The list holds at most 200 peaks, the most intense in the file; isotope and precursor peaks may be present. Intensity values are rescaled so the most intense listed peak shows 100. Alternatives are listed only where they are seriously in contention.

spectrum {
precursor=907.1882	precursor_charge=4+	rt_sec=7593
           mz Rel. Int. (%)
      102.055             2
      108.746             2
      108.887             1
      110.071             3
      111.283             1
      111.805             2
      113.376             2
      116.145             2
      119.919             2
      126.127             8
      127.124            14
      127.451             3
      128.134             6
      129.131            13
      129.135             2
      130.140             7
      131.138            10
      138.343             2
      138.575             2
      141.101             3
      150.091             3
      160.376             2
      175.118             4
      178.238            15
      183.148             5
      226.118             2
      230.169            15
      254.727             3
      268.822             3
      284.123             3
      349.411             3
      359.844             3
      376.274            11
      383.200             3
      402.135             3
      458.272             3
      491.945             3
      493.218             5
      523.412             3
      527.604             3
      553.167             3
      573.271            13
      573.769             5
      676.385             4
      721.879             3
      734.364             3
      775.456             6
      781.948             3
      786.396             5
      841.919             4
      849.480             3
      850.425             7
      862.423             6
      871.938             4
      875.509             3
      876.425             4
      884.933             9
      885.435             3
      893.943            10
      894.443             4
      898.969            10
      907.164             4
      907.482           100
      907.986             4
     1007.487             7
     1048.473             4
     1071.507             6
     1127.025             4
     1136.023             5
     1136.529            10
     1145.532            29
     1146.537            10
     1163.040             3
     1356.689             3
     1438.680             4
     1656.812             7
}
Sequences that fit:
#1 [TMT6plex]-VFEAVEQVSDHTQSPEEEPIPADQLQASC[Carbamidomethyl]R (90%)
Modifications: a TMT 6/10/11-plex tag on the N-terminus and carbamidomethylation on C29
Chemical formula: C151[13C]4H242N41[15N]O56S
Theoretical neutral mass: 3624.7205 Da
Share of listed intensity explained: 48%
Bonds covered: 13 of 29
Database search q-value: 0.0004
Observed mass: 3624.724 Da
Residues the ladder does not order: V1-A4, E6-T12, P15-E17, P19-I20, A22-D23, L25-Q26, A27-C29
Assigned peaks:
mz,ion
175.118,y1
493.218,y4
734.364,y6
862.423,y7
1048.473,y9
1145.532,y10
573.271,y10++
676.385,b4
775.456,b5
786.396,b12++
850.425,b13++
893.943,b14++
1071.507,b17++
1136.023,b18++
841.919,b13-NH3++
884.933,b14-H2O++
1127.025,b18-H2O++
284.123,internal-PAD
102.055,immonium E
110.071,immonium H
230.169,tag ion
126.127,reporter
127.124,reporter
128.134,reporter
129.131,reporter
129.135,reporter
130.140,reporter
131.138,reporter
573.769,y10++ isotope
885.435,b14-H2O++ isotope
894.443,b14++ isotope
1136.529,b18++ isotope
1146.537,y10 isotope

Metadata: Sample origin: Felis catus. The sample: material: kidney cortex. The digest was prepared with trypsin. Spectrometer: Orbitrap Fusion Lumos.